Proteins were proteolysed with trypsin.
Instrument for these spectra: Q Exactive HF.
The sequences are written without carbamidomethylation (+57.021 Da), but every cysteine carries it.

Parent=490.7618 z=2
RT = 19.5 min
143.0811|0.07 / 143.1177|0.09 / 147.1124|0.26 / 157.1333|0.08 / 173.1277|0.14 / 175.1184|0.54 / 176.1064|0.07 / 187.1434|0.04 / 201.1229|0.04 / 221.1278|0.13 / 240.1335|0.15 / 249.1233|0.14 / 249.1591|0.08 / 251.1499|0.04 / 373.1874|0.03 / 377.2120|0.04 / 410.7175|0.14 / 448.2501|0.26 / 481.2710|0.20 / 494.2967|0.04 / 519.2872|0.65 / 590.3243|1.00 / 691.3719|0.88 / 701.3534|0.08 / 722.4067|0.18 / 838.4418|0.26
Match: AAFTAAATTR [very high, 99%]
Molecular formula: C42H69N13O14; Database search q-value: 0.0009; Measured neutral mass: 979.509 Da; Residues the ladder does not order: none
Explained peaks:
y6+: 590.32
y7+: 691.37
y5+: 519.29
y1+: 175.12
y4+: 448.25
y8+: 838.44
y8-H2O++: 410.72
internal FT: 249.12
internal FT-CO: 221.13
b2+: 143.08
y3+: 377.21
b4-H2O+: 373.19